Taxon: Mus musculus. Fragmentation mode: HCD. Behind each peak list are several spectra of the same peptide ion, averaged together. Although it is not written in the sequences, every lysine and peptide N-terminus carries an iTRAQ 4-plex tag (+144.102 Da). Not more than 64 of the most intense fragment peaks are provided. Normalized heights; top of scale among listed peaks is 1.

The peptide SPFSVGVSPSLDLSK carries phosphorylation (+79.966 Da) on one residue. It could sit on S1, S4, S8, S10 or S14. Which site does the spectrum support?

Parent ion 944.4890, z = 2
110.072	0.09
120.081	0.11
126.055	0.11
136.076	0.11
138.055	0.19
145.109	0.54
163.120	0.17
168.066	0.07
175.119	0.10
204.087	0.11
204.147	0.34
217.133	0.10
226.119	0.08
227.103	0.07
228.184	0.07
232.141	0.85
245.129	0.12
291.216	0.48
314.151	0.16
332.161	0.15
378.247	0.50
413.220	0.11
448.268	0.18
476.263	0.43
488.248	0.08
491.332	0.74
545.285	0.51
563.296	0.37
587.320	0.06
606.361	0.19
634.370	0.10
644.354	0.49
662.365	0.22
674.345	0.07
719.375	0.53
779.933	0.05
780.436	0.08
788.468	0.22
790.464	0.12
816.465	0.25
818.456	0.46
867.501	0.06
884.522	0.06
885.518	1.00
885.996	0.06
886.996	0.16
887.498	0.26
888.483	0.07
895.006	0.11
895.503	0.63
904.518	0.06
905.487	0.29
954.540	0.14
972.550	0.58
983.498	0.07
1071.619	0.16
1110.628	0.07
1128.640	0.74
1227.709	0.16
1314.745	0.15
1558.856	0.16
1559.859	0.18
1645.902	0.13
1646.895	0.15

The site is S10: SPFSVGVSPS(+79.97)LDLSK. The ions b8 at 905.487 and y7 at 983.498 fit S10 and not S8. Looking at y2 at 378.247, y3 at 491.332 and y4 at 606.361, the match is with S10, not with S14. With the modification on S10 there is a fit to b4 at 563.296, b7 at 818.456 and b8 at 905.487; with it on S4 there is not.

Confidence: 99%
Matched peaks:
mz,ion
120.081,immonium F
145.109,intact tag
204.147,a1
217.133,internal PF-28
232.141,b1
245.129,internal PF
291.216,y1
314.151,internal PFS-18
332.161,internal PFS
378.247,y2
448.268,a3
476.263,b3
488.248,internal PFSVG
491.332,y3
545.285,b4-18
563.296,b4
587.320,internal PFSVGV
606.361,y4
634.370,a5
644.354,b5-18
662.365,b5
779.933,y14-98^2+
780.436,y14-98^2+ iso1
788.468,y6-98
790.464,a7
818.456,b7
885.518,y7-98
895.503,p-98^2+
905.487,b8
972.550,y8-98
983.498,y7
1071.619,y9-98
1128.640,y10-98
1227.709,y11-98
1314.745,y12-98
1558.856,y14-98
1559.859,y14-98 iso1